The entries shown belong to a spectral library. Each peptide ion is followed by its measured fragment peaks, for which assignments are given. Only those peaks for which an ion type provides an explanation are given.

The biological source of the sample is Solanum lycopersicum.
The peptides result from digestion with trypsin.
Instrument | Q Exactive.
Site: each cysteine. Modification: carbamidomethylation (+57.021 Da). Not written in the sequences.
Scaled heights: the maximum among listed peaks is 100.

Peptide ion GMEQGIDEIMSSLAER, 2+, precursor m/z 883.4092
- 143.118 | 13% = int GI-28
- 161.074 | 11% = a2
- 171.113 | 9% = int GI
- 175.119 | 40% = y1
- 183.112 | 7% = int SL-18
- 186.087 | 13% = int QG
- 189.070 | 28% = b2
- 201.123 | 7% = int SL
- 240.098 | 24% = int EQ-18
- 258.108 | 12% = int EQ
- 299.172 | 7% = int QGI
- 318.113 | 14% = b3
- 375.200 | 12% = y3
- 557.301 | 10% = y5-18
- 575.316 | 10% = y5
- 662.348 | 39% = y6
- 793.389 | 79% = y7
- 906.473 | 42% = y8
- 1035.517 | 41% = y9
- 1150.540 | 100% = y10
- 1263.626 | 29% = y11
- 1320.642 | 84% = y12
Estimated confidence: 0.99

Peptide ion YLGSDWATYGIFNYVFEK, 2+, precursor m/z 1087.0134
- 120.081 | 29% = F immonium
- 129.102 | 28% = y1-18
- 130.086 | 7% = y1-17
- 136.076 | 100% = Y immonium
- 147.113 | 27% = y1
- 159.092 | 37% = W immonium
- 249.160 | 94% = a2
- 258.145 | 14% = y2-18
- 276.156 | 14% = y2
- 277.154 | 52% = b2
- 302.113 | 9% = int DW
- 334.175 | 10% = b3
- 373.174 | 15% = int LGSD
- 423.224 | 52% = y3
- 425.184 | 9% = int FNY
- 446.167 | 8% = int GSDW
- 522.292 | 25% = y4
- 536.237 | 15% = b5
- 685.365 | 30% = y5
- 799.401 | 15% = y6
- 876.389 | 11% = b8-18
- 946.462 | 51% = y7
- 1059.543 | 12% = y8
- 1116.569 | 73% = y9
- 1279.638 | 49% = y10
- 1380.687 | 69% = y11
- 1433.718 | 31% = y12-18
- 1451.711 | 46% = y12
- 1637.802 | 11% = y13
- 1752.829 | 11% = y14
Estimated confidence: 0.99

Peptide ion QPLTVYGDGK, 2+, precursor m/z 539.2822
- 129.102 | 100% = y1-18
- 130.086 | 39% = y1-17
- 136.076 | 39% = Y immonium
- 147.113 | 48% = y1
- 173.129 | 10% = int TV-28
- 186.125 | 7% = y2-18
- 187.108 | 6% = y2-17
- 187.144 | 14% = int LT-28
- 197.129 | 11% = int LT-18
- 201.123 | 7% = int TV
- 204.134 | 95% = y2
- 208.108 | 52% = b2-18
- 209.092 | 26% = b2-17
- 215.139 | 9% = int LT
- 319.163 | 9% = y3
- 376.184 | 30% = y4
- 530.280 | 25% = parent-18^2
- 530.781 | 30% = parent-18^2 iso1
- 638.314 | 31% = y6
- 739.365 | 25% = y7
- 852.445 | 11% = y8
- 856.416 | 45% = b8-18
Estimated confidence: 0.99

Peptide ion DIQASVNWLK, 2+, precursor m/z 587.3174
- 129.102 | 10% = y1-18
- 130.086 | 7% = y1-17
- 147.113 | 13% = y1
- 159.077 | 2% = int AS
- 159.092 | 8% = W immonium
- 159.112 | 2% = int SV-28
- 172.108 | 2% = int QA-28
- 187.108 | 2% = int SV
- 200.103 | 3% = int QA
- 201.123 | 100% = a2
- 214.119 | 2% = int VN
- 229.118 | 21% = b2
- 260.197 | 9% = y2
- 339.167 | 1% = b3-18
- 357.178 | 8% = b3
- 372.189 | 2% = int ASVN
- 400.199 | 2% = int VNW
- 414.214 | 2% = int NWL
- 428.212 | 2% = b4
- 446.277 | 9% = y3
- 464.257 | 19% = y8-18^2
- 487.232 | 5% = int SVNW
- 543.296 | 4% = y4-17
- 560.319 | 17% = y4
- 659.393 | 6% = y5
- 746.422 | 19% = y6
- 817.456 | 27% = y7
- 927.507 | 5% = y8-18
- 928.490 | 15% = y8-17
- 945.509 | 9% = y8
Estimated confidence: 0.99